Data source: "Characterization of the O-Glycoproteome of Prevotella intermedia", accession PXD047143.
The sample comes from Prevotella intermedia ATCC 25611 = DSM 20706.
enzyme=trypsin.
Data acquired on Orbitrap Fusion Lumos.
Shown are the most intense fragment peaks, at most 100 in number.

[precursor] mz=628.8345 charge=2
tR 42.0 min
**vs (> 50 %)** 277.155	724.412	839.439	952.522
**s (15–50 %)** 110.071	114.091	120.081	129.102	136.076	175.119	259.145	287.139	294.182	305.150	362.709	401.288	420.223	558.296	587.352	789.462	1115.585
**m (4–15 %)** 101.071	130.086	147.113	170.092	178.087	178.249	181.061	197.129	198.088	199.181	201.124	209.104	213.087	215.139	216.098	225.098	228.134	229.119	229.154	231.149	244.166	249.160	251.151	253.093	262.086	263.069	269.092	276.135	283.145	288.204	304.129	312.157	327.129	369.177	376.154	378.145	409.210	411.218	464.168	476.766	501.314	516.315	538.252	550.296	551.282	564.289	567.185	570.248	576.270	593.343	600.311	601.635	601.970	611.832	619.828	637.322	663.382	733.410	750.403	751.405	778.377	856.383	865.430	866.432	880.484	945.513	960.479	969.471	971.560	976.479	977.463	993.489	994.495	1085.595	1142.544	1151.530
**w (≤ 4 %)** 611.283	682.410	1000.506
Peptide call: [Acetyl]-VYIDHADILR (medium)
Precursor neutral mass: 1255.654 Da
Matched peaks:
- 175.119: y1 +R
- 288.204: y2 +L
- 401.288: y3 +I
- 516.315: y4 +D
- 587.352: y5 +A
- 294.182: y5^2
- 724.412: y6 +H
- 362.709: y6^2
- 839.439: y7 +D
- 420.223: y7^2
- 952.522: y8 +I
- 476.766: y8^2
- 1115.585: y9 +Y
- 558.296: y9^2
- 305.150: b2 +[Acetyl]-VY
- 856.383: b7
- 969.471: b8 +I
- 411.218: y7-H2O^2
- 287.139: b2-H2O
- 114.091: a1
- 277.155: a2
- 619.828: precursor-H2O^2
- 201.124: int. ID-CO
- 209.104: int. HA
- 225.098: int. DH-CO
- 229.119: int. ID
- 253.093: int. DH
- 110.071: imm. H
- 136.076: imm. Y